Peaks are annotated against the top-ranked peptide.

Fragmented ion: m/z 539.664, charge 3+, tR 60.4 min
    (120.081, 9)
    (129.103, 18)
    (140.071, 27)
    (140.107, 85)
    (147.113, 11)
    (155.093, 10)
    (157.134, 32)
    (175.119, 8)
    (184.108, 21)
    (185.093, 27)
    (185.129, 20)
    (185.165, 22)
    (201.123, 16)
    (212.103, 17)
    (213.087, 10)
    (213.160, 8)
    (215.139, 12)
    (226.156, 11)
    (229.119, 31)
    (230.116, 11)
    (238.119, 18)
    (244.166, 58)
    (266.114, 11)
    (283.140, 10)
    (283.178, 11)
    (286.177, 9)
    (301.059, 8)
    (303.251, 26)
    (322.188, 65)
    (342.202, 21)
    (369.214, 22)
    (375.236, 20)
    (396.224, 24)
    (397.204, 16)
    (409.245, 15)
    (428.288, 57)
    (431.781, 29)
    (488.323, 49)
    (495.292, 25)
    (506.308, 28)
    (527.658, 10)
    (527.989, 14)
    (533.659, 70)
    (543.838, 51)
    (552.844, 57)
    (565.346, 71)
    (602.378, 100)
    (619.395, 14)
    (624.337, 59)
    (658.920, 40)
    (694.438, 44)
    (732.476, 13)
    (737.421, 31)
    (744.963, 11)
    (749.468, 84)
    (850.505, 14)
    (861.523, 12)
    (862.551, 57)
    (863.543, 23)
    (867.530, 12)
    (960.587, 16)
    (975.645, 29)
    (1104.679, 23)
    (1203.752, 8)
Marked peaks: 602.378 y9²⁺ | 749.468 y5 | 565.346 y4 | 533.659 parent-H2O³⁺ | 322.188 int K(+56.03)H | 624.337 b6-H2O | 244.166 y2 | 862.551 y6 | 428.288 y3 | 552.844 y8²⁺ | 543.838 y8-H2O²⁺ | 488.323 y7²⁺ | 694.438 y11²⁺ | 658.920 y10²⁺ | 157.134 int AL-CO | 737.421 b7-H2O | 229.119 int VE | 975.645 y7 | 431.781 y6²⁺ | 506.308 int K(+56.03)HK(+56.03) | 495.292 b5-H2O | 396.224 b4-H2O | 1104.679 y8 | 185.165 int LV-CO | 342.202 int LVE | 185.129 int AL | 375.236 y5²⁺ | 129.103 y1-H2O | 212.103 b2-H2O | 201.123 int VE-CO | 850.505 b8-H2O | 619.395 int LK(+56.03)HK(+56.03) | 226.156 y2-H2O | 283.178 y4²⁺ | 744.963 y12²⁺ | 230.116 b2 | 147.113 y1 | 213.087 b2-NH3 | 283.140 b3-H2O | 286.177 int TAL | 1203.752 y9 | 213.160 int LV
Best hit: QTALVELLK(+56.03)HK(+56.03)PK
Certainty: 90%
Mods: propionylation on K9 and propionylation on K11
Monoisotopic mass: 1615.9661 Da
Bond coverage: 12 of 12
Protein match: Albumin (ALB, P02769)
Protein positions: 549-561
Protein's organism: Bos taurus
Order taken from the database: none

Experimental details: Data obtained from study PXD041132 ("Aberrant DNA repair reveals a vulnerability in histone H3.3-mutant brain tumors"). The sample was taken from Homo sapiens. Sample details: strain: U2OS; material: cells (histone gel bands from total extract). Protein digestion was performed with trypsin. Acquisition: HCD on Q Exactive HF.